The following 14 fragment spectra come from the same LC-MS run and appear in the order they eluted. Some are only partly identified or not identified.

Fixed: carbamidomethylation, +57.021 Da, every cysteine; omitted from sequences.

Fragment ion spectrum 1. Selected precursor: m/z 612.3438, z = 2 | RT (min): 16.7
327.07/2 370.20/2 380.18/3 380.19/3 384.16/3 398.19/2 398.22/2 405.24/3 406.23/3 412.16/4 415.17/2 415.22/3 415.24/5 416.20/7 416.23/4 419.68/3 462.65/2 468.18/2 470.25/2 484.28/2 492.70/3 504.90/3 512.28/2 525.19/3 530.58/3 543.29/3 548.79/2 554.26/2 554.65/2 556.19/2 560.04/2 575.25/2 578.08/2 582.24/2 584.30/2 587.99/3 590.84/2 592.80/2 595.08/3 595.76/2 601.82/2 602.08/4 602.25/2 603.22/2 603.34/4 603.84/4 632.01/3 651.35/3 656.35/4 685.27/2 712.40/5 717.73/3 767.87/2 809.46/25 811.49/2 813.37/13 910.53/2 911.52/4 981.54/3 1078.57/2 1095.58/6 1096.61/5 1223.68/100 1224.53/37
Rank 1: KNATPPGQAALR [probable]
Cleavages seen: 4 of 11; Organism: Caulobacter vibrioides
Explained peaks: 1223.68 [p] | 809.46 [y8] | 1095.58 [y11] | 415.24 [b4] | 712.40 [y7] | 603.84 [p-17^2] | 603.34 [p-18^2] | 405.24 [y8^2] | 981.54 [y10] | 512.28 [b5] | 1078.57 [y11-17]

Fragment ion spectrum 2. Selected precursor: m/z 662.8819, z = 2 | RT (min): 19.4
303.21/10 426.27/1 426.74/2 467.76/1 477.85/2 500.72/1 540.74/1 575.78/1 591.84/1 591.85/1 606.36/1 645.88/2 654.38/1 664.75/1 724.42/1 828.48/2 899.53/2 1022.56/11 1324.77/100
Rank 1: LIQRPDLADKR [possible]
Explained peaks: 1324.77 [p] | 1022.56 [b9] | 303.21 [y2] | 606.36 [y10^2] | 654.38 [p-17^2]

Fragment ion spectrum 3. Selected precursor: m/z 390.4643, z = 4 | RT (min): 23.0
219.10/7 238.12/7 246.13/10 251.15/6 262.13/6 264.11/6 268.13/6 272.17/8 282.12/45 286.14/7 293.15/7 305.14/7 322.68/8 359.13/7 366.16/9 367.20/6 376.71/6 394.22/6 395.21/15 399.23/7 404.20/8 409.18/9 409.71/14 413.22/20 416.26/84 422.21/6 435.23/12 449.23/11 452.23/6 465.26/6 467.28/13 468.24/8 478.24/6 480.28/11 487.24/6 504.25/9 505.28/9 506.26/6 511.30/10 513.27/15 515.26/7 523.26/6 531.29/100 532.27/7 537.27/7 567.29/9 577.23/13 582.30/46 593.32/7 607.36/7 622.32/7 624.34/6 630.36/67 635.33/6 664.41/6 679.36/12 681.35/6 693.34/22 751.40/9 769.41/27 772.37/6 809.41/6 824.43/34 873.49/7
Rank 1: LSGHLVQGHVDGLAR [probable]
Cleavages seen: 6 of 14; Organism: Caulobacter vibrioides
Explained peaks: 531.29 [y5] | 416.26 [y4] | 630.36 [y6] | 282.12 [internal-SGH] | 824.43 [y8] | 513.27 [y5-18] | 395.21 [b4] | 468.24 [y9-17^2] | 286.14 [internal-DGL] | 399.23 [y4-17] | 607.36 [b6] | 422.21 [internal-VQGH] | 506.26 [b10-17^2] | 264.11 [internal-SGH-18] | 465.26 [b9^2]

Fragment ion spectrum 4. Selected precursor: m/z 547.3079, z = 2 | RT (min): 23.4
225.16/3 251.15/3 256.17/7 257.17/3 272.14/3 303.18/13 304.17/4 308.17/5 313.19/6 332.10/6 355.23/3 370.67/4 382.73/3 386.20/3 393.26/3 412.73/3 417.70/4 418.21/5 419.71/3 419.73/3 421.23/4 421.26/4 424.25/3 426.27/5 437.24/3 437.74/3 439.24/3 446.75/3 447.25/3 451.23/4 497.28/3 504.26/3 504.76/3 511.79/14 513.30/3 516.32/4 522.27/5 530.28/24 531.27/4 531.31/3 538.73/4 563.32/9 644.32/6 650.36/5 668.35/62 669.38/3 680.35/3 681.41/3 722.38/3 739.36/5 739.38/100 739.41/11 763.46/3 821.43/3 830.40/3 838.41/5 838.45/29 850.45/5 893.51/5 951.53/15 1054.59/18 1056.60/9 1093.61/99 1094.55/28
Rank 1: AALVAHLDGAR [confident]
Cleavages seen: 8 of 10; Organism: Caulobacter vibrioides
Explained peaks: 739.38 [y7] | 1093.61 [p] | 668.35 [y6] | 838.45 [y8] | 951.53 [y9] | 511.79 [y10^2] | 303.18 [y3] | 563.32 [b6] | 256.17 [b3] | 308.17 [internal-VAH] | 426.27 [b5] | 418.21 [y4] | 419.73 [y8^2] | 355.23 [b4] | 821.43 [y8-17]

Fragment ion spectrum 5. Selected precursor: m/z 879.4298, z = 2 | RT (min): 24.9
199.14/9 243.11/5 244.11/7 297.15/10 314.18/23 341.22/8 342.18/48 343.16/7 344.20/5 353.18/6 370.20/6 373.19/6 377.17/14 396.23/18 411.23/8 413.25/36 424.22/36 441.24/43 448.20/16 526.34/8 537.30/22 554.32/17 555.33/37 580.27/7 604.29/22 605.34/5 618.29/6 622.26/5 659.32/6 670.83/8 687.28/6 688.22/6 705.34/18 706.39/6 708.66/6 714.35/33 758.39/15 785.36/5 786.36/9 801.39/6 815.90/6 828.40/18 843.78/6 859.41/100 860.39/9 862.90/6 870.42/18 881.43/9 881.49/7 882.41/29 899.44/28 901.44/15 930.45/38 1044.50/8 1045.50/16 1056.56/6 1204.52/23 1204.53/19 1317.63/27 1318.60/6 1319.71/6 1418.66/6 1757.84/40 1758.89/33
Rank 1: AGNVVICNAPGTGVADDK [confident]
Cleavages seen: 11 of 17; Organism: Caulobacter vibrioides
Explained peaks: 859.41 [y9] | 342.18 [b4] | 441.24 [b5] | 1757.84 [p] | 930.45 [y10] | 413.25 [a5] | 424.22 [b5-17] | 714.35 [b7] | 882.41 [b9-17] | 899.44 [b9] | 1317.63 [y13] | 1204.52 [y12] | 604.29 [y6] | 537.30 [b6-17] | 705.34 [y7] | 870.42 [p-18^2] | 828.40 [b8] | 554.32 [b6] | 448.20 [y4] | 758.39 [y15^2] | 377.17 [y3] | 199.14 [internal-VV] | 881.43 [b9-18] | 1044.50 [y11] | 526.34 [a6] | 343.16 [internal-GVAD] | 659.32 [y13^2] | 243.11 [b3]

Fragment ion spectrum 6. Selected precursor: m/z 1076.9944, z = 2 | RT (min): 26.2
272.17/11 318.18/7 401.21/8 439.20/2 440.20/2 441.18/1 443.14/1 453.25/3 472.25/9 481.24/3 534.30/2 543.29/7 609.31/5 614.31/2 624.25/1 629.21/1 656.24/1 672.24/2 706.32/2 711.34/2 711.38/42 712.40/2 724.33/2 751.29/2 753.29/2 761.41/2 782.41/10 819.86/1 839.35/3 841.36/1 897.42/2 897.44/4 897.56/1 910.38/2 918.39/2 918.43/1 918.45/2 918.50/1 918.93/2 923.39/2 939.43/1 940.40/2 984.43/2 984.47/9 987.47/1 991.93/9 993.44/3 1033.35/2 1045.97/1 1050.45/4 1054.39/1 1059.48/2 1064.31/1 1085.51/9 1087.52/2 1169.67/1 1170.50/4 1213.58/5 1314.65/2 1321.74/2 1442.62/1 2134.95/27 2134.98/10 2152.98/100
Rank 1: AVFYQDDTQTSDAPAAAEPR [confident]
Cleavages seen: 16 of 19; Organism: Caulobacter vibrioides
Explained peaks: 2152.98 [p] | 711.38 [y7] | 272.17 [y2] | 782.41 [y8] | 472.25 [y4] | 984.47 [y10] | 991.93 [y18^2] | 1085.51 [y11] | 401.21 [y3] | 318.18 [b3] | 543.29 [y5] | 1213.58 [y12] | 609.31 [b5] | 897.44 [y9] | 1050.45 [b9-18] | 453.25 [a4] | 481.24 [b4] | 839.35 [b7] | 918.39 [y17^2] | 439.20 [internal-FYQ] | 724.33 [b6] | 923.39 [b8-17] | 940.40 [b8] | 706.32 [b6-18] | 1442.62 [b13]

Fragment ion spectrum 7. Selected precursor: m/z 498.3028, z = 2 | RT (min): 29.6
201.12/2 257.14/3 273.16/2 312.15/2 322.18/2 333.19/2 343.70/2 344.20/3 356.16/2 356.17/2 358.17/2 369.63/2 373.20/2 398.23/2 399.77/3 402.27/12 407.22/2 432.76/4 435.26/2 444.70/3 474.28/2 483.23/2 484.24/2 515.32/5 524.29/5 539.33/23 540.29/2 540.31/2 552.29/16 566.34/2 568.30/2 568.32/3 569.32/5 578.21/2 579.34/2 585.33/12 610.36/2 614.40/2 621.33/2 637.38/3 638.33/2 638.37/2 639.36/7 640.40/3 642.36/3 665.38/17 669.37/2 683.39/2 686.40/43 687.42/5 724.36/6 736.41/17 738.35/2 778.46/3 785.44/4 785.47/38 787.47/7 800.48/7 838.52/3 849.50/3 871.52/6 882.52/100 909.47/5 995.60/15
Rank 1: IPVFHALAK [confident]
Cleavages seen: 7 of 8; Organism: Caulobacter vibrioides
Explained peaks: 882.52 [y8] | 686.40 [y6] | 785.47 [y7] | 539.33 [y5] | 665.38 [b6] | 552.29 [internal-PVFHA] | 995.60 [p] | 402.27 [y4] | 637.38 [a6] | 344.20 [internal-PVF] | 778.46 [b7] | 333.19 [b6^2] | 356.17 [internal-FHA] | 201.12 [y2-17] | 343.70 [y6^2] | 669.37 [y6-17] | 322.18 [internal-HAL]

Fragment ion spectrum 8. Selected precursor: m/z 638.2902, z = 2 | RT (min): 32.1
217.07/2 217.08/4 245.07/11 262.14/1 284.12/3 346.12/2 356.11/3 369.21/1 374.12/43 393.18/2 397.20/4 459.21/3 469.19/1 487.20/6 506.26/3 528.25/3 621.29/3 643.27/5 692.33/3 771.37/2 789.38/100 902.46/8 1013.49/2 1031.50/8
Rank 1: DEEIPADLMDK [confident]
Cleavages seen: 8 of 10; Organism: Caulobacter vibrioides
Explained peaks: 789.38 [y7] | 374.12 [b3] | 245.07 [b2] | 1031.50 [y9] | 902.46 [y8] | 487.20 [b4] | 643.27 [internal-PADLMD] | 217.08 [a2] | 397.20 [internal-IPAD] | 692.33 [y6] | 506.26 [y4] | 356.11 [b3-18] | 528.25 [internal-PADLM] | 621.29 [y5] | 459.21 [a4] | 284.12 [internal-PAD] | 346.12 [a3] | 393.18 [y3] | 1013.49 [y9-18] | 771.37 [y7-18] | 262.14 [y2] | 469.19 [b4-18]

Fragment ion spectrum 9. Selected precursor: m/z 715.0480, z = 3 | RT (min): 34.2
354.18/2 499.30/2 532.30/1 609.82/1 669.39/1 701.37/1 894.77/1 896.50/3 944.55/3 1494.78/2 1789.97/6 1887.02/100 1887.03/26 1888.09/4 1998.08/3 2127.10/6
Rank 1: AGQPPVVYLHGGPGGSAVGGLPR [possible]
Explained peaks: 1887.02 [y20] | 1789.97 [y19] | 1998.08 [y21-17] | 1494.78 [y16] | 354.18 [b4] | 499.30 [y5] | 609.82 [y14^2]

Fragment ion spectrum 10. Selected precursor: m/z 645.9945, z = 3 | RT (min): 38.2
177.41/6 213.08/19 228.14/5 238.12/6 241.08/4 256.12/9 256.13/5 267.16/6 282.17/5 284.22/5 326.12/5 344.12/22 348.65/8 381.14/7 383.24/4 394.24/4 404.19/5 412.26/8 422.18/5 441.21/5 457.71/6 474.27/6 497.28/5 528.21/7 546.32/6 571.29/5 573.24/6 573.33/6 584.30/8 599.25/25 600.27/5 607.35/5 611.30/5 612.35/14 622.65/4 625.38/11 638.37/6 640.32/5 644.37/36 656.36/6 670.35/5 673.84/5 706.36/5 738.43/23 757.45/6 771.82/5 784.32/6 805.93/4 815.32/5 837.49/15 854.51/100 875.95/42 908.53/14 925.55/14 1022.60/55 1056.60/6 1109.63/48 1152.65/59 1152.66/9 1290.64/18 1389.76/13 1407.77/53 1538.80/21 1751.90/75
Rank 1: ANPDMPSAPFAVNQIVHK [confident]
Cleavages seen: 9 of 17; Organism: Caulobacter vibrioides
Explained peaks: 1407.77 [y13] | 875.95 [y16^2] | 599.25 [internal-PDMPSA] | 738.43 [y6] | 1538.80 [y14] | 837.49 [y7] | 908.53 [y8] | 612.35 [y11^2] | 1389.76 [y13-18] | 1152.66 [y10] | 584.30 [y16^3] | 381.14 [b4-17] | 528.21 [internal-PDMPS] | 784.32 [b8] | 607.35 [y5-17] | 571.29 [internal-PSAPFA] | 640.32 [p-17^3] | 383.24 [y3]

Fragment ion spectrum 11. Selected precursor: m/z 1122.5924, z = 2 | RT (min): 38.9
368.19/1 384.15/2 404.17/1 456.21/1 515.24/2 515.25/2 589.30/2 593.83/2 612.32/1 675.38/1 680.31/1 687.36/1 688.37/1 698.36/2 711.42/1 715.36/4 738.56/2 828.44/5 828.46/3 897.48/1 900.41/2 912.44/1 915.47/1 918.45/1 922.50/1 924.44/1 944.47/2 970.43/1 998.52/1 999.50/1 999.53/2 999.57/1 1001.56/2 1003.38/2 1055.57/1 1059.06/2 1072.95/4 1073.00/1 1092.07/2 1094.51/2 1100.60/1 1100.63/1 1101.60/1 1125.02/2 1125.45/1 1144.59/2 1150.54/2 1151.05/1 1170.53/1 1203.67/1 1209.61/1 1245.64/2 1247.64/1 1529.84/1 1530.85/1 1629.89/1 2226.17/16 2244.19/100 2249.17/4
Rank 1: AGGTDITVLSQTTPNITVQTAR [probable]
Cleavages seen: 7 of 21; Organism: Caulobacter vibrioides
Explained peaks: 2244.19 [p] | 828.44 [b9] | 715.36 [b8] | 1245.64 [b13] | 1144.59 [b12] | 384.15 [b5-18] | 515.25 [b6] | 999.57 [y9] | 675.38 [y6] | 1530.85 [y14+i] | 1101.60 [y10+i] | 915.47 [b10] | 897.48 [b10-18] | 1529.84 [y14] | 1100.60 [y10]

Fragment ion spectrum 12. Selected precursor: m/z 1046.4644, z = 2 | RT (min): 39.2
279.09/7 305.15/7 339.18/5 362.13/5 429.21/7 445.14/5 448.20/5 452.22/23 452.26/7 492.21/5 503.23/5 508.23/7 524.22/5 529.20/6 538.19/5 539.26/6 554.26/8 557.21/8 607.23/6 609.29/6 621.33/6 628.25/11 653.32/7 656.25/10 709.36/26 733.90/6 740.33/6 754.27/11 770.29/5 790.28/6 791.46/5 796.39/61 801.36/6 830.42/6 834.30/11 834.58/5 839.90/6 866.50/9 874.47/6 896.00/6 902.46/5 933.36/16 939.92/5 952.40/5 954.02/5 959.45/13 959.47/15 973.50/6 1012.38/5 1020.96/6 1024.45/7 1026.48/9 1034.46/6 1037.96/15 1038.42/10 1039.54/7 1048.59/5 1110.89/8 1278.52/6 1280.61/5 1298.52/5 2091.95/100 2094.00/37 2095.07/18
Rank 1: VDYDYNYLSYSTGVNYR [probable]
Cleavages seen: 7 of 16
Explained peaks: 796.39 [y7] | 709.36 [y6] | 452.22 [y3] | 933.36 [b7] | 1037.96 [p-17^2] | 959.45 [y8] | 656.25 [b5] | 554.26 [internal-YNYL] | 1278.52 [b10-18] | 770.29 [b6]

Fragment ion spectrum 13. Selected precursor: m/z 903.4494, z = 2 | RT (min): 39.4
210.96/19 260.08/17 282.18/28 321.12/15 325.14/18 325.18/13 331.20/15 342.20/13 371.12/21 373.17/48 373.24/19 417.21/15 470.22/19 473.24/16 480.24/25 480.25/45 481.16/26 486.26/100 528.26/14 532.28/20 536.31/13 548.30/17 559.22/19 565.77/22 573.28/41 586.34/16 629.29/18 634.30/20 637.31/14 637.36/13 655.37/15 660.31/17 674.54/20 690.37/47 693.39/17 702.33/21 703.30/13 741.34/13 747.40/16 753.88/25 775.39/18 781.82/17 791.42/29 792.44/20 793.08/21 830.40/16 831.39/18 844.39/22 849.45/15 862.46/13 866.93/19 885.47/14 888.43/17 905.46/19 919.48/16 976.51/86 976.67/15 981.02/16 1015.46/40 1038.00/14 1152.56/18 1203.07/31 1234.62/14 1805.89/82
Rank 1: GSDLLSEQGQTPLFDAK [confident]
Cleavages seen: 10 of 16; Organism: Caulobacter vibrioides
Explained peaks: 486.26 [b5] | 976.51 [y9] | 1805.89 [p] | 373.17 [b4] | 690.37 [y6] | 480.25 [y4] | 573.28 [b6] | 1015.46 [b10] | 791.42 [y7] | 702.33 [b7] | 260.08 [b3] | 830.40 [b8] | 919.48 [y8]

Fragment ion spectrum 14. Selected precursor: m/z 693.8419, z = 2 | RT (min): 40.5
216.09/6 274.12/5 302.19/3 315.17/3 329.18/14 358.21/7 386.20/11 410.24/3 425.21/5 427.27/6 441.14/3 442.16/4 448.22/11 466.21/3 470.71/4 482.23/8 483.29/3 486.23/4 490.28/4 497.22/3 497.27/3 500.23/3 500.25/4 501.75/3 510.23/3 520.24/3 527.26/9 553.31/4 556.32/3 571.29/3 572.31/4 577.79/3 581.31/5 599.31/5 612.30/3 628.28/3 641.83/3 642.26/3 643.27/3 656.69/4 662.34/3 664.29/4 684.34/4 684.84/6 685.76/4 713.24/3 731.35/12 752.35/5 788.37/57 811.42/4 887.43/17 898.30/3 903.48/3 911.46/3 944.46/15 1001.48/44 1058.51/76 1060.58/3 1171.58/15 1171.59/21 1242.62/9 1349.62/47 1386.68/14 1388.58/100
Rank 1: SGALGGGVGPWWDK [confident]
Cleavages seen: 9 of 13; Organism: Caulobacter vibrioides
Explained peaks: 1058.51 [y10] | 788.37 [y6] | 1001.48 [y9] | 1171.59 [y11] | 887.43 [y7] | 944.46 [y8] | 329.18 [b4] | 1386.68 [p] | 731.35 [y5] | 448.22 [y3] | 386.20 [b5] | 1242.62 [y12] | 482.23 [b7-18] | 358.21 [a5] | 684.84 [p-18^2] | 216.09 [b3] | 425.21 [b6-18] | 581.31 [b8-18] | 599.31 [b8] | 500.25 [b7] | 577.79 [y11-17^2] | 641.83 [y13-17^2]

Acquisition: This sample is of Caulobacter vibrioides NA1000 origin. The sample was digested using trypsin. The measurements were made on timsTOF Pro.